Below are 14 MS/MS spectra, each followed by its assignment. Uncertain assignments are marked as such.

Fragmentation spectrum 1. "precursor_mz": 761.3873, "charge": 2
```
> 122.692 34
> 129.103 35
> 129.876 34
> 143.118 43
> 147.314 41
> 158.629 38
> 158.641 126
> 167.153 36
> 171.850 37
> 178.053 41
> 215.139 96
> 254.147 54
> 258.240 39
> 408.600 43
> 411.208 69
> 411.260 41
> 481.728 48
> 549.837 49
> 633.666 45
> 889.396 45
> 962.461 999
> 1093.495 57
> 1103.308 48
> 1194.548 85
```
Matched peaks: [(215.139, "b2"), (411.260, "b4-H2O"), (481.728, "y8(2+)"), (962.461, "y8"), (1093.495, "y9"), (1194.548, "y10")]
Proposed peptide: LTLTMPETMSIER
How sure: 90%
Modified residues: none; Backbone bonds with an ion: 4 of 12; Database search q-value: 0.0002; Organism: Escherichia coli

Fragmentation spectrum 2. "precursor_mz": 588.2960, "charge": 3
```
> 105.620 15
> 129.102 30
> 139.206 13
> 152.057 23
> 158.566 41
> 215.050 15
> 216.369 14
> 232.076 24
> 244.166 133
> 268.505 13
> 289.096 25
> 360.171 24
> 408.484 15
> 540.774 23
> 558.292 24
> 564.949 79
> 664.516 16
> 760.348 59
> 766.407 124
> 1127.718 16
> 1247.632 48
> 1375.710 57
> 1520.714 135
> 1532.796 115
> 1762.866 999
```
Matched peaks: [(129.102, "y1-H2O"), (232.076, "b2"), (244.166, "y2"), (289.096, "b3"), (760.348, "b14(2+)"), (766.407, "y14(2+)"), (1247.632, "y11"), (1375.710, "y12"), (1762.866, "precursor")]
Proposed peptide: AC[Carbamidomethyl]GVKGIRPGAYC[Carbamidomethyl]EPK
How sure: 90%
Modified residues: carbamidomethylation on C2 and carbamidomethylation on C13; Backbone bonds with an ion: 5 of 15; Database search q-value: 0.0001; Organism: Escherichia coli

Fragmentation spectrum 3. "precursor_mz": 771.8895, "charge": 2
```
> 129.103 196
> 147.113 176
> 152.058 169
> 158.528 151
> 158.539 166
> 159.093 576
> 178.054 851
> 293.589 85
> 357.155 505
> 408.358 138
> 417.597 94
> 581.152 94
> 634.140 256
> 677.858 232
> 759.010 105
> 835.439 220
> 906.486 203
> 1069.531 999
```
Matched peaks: [(129.103, "y1-H2O"), (147.113, "y1"), (159.093, "immonium W"), (357.155, "b3-H2O"), (677.858, "y12(2+)"), (835.439, "y8"), (906.486, "y9"), (1069.531, "y10")]
Proposed peptide: TSWVYAGKGNNFAK
How sure: 90%
Modified residues: none; Backbone bonds with an ion: 5 of 13; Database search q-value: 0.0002; Organism: Escherichia coli

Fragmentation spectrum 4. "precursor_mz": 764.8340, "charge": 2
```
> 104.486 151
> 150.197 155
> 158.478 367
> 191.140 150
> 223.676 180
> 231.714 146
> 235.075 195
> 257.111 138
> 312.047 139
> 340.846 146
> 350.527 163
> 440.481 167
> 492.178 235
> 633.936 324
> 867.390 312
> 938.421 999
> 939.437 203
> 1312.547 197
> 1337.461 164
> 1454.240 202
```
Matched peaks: [(235.075, "b2"), (492.178, "b4"), (867.390, "y8"), (938.421, "y9")]
Proposed peptide: SM[Oxidation]QEVAMSSQEASK
How sure: 90%
Modified residues: oxidation on M2; Backbone bonds with an ion: 4 of 13; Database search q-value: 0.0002; Organism: Escherichia coli

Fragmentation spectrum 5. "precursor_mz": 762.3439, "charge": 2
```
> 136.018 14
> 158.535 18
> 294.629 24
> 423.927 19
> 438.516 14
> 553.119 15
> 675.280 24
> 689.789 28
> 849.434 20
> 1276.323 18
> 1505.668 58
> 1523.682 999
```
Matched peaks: [(849.434, "y8"), (1523.682, "precursor")]
Proposed peptide: EGRGC[Carbamidomethyl]DGPWGPHAK
How sure: 60%

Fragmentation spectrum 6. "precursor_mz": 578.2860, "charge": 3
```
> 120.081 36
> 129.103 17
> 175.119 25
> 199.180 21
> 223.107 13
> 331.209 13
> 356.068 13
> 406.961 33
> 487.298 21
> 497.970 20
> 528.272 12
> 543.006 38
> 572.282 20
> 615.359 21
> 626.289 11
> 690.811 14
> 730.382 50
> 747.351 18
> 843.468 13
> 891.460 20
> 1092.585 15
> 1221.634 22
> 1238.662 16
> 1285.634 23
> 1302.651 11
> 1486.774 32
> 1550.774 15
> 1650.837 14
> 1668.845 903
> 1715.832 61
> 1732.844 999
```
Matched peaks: [(120.081, "immonium F"), (175.119, "y1"), (572.282, "precursor-H2O(3+)"), (1238.662, "y10-CH4SO"), (1285.634, "y10-NH3"), (1302.651, "y10"), (1486.774, "y12-CH4SO"), (1550.774, "y12"), (1732.844, "precursor")]
Proposed peptide: [Gln->pyro-Glu]-QATFEEM[Oxidation]IARRPER
How sure: 60%

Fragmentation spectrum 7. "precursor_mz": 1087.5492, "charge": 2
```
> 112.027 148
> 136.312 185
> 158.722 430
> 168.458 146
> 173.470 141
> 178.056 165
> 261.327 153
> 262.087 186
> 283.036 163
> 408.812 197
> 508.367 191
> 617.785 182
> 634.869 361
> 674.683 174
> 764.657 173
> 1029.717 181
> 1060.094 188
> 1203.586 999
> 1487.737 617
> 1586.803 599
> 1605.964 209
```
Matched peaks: [(262.087, "b2"), (1203.586, "y13"), (1487.737, "y16"), (1586.803, "y17")]
Proposed peptide: NM[Oxidation]VGAVVGVQPFGGEGLSGTGPK
How sure: 60%

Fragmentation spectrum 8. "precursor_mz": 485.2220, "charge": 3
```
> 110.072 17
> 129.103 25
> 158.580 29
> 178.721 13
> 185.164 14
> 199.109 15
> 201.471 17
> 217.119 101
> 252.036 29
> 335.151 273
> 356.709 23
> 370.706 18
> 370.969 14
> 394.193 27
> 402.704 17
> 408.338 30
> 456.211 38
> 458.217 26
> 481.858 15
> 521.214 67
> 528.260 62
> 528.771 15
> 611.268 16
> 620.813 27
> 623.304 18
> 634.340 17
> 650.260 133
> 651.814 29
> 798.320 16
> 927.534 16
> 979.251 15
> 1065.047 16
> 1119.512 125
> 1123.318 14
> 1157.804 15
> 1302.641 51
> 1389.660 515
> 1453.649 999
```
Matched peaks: [(335.151, "y2"), (394.193, "b7-NH3(2+)"), (402.704, "b7(2+)"), (456.211, "y11(3+)"), (458.217, "b8-H2O(2+)"), (521.214, "y4"), (650.260, "y5"), (1119.512, "b10"), (1453.649, "precursor")]
Proposed peptide: SGEM[Oxidation]RKVEADC[Carbamidomethyl]R
How sure: 90%
Modified residues: oxidation on M4 and carbamidomethylation on C11; Backbone bonds with an ion: 4 of 11; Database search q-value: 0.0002; Organism: Escherichia coli

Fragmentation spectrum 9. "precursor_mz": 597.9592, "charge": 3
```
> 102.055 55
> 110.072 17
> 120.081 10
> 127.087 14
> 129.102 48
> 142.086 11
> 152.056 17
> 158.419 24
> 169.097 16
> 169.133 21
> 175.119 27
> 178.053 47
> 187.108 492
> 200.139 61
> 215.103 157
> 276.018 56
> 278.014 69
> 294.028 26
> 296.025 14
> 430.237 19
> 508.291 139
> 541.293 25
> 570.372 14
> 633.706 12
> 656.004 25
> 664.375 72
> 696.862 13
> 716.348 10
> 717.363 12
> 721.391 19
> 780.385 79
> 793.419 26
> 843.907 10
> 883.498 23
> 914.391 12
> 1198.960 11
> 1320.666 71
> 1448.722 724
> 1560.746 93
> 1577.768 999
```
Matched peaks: [(102.055, "immonium E"), (175.119, "y1"), (187.108, "a2"), (215.103, "b2"), (508.291, "y4"), (664.375, "y6"), (716.348, "y14-NH3(2+)"), (780.385, "y15-H2O(2+)"), (793.419, "y7"), (1320.666, "y12"), (1448.722, "y14"), (1560.746, "y15-NH3"), (1577.768, "y15")]
Proposed peptide: DVEGAERNGAEGVGLYR
How sure: 90%
Modified residues: none; Backbone bonds with an ion: 7 of 16; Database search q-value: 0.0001; Organism: Escherichia coli

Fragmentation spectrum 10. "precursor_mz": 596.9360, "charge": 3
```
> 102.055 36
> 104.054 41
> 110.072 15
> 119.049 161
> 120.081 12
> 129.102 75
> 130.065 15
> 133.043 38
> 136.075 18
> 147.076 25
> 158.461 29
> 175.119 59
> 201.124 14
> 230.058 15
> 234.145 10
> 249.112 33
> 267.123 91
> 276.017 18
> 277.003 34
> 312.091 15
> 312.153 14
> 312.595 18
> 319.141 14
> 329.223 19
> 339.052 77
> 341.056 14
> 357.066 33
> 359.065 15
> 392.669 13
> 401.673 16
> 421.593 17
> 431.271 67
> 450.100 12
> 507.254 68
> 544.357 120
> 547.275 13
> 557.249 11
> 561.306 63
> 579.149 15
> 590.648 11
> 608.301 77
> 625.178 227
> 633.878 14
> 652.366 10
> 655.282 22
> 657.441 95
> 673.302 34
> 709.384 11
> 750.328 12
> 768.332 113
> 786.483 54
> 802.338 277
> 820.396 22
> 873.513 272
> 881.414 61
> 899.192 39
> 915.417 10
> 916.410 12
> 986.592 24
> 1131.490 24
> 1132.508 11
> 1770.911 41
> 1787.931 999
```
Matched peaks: [(104.054, "immonium M"), (133.043, "immonium C(cam)"), (147.076, "a2"), (175.119, "y1"), (507.254, "y5"), (608.301, "y6"), (750.328, "y7-H2O"), (768.332, "y7"), (881.414, "y8")]
Proposed peptide: SSITDC[Carbamidomethyl]MIIC[Carbamidomethyl]TGTSSR
How sure: 90%
Modified residues: carbamidomethylation on C6 and carbamidomethylation on C10; Backbone bonds with an ion: 5 of 15; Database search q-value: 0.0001; Organism: Escherichia coli

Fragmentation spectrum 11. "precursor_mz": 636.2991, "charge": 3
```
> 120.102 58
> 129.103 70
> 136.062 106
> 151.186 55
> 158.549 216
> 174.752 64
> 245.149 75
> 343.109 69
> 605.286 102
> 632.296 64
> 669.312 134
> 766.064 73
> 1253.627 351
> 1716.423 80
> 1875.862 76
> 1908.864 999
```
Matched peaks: [(245.149, "y4(2+)"), (343.109, "b3"), (605.286, "y10(2+)"), (669.312, "y11(2+)")]
Proposed peptide: [Gln->pyro-Glu]-QC[Carbamidomethyl]AVKQYQNAEDTRGR
How sure: 90%
Modified residues: cyclisation to pyroglutamate on the N-terminus and carbamidomethylation on C2; Backbone bonds with an ion: 4 of 15; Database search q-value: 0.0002; Organism: Escherichia coli

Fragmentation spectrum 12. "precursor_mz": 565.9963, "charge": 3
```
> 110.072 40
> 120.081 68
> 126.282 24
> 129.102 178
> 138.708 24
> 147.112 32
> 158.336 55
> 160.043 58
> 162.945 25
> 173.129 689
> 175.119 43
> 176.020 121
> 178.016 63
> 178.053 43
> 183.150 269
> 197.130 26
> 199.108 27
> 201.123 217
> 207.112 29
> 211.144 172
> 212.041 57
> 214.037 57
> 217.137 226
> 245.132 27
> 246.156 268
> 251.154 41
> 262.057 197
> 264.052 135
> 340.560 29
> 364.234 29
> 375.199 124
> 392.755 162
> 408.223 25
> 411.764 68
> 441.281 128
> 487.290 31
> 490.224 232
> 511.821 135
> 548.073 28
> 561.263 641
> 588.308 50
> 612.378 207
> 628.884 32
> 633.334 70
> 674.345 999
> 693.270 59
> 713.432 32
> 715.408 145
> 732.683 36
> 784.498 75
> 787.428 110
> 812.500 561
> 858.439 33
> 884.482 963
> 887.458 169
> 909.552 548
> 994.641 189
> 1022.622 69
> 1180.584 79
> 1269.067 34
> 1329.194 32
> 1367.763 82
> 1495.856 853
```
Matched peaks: [(173.129, "a2"), (175.119, "y1"), (183.150, "int. PI-CO"), (197.130, "int. VP"), (201.123, "b2"), (211.144, "int. PI"), (246.156, "y2"), (375.199, "y3"), (490.224, "y4"), (511.821, "b9(2+)"), (561.263, "y5"), (674.345, "y6"), (713.432, "b6"), (784.498, "a7"), (787.428, "y7"), (812.500, "b7"), (884.482, "y8"), (909.552, "b8"), (1367.763, "y12"), (1495.856, "y13")]
Proposed peptide: SIKDRLVPIIADEAR
How sure: 99%
Modified residues: none; Backbone bonds with an ion: 11 of 14; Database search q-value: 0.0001; Organism: Escherichia coli

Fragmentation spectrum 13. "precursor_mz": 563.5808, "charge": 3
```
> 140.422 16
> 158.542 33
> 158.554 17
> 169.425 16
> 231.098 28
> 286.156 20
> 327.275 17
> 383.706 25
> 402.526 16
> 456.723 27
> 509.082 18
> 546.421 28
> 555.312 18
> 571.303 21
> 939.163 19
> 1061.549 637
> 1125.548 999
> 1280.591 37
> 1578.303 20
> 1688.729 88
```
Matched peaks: [(286.156, "y4(2+)"), (456.723, "y7(2+)"), (571.303, "y4"), (1280.591, "y11"), (1688.729, "precursor")]
Proposed peptide: M[Oxidation]NFSHGSPEDHKMR
How sure: 60%

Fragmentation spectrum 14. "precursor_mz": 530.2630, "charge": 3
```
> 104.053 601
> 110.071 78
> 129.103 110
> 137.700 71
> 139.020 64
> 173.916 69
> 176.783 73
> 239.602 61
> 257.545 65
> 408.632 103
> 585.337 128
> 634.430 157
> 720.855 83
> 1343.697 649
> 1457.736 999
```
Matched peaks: [(104.053, "immonium M"), (585.337, "y5"), (720.855, "y13-NH3(2+)"), (1343.697, "y12"), (1457.736, "y13")]
Proposed peptide: MNEQSQAKSPEALR
How sure: 60%

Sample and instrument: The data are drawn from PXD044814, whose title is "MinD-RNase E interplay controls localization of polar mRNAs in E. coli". The sample comes from Escherichia coli. Enzyme used for proteolysis: trypsin. Data acquired on Q Exactive Plus. Fragments with a clear isotope pattern were recalculated as singly charged ions.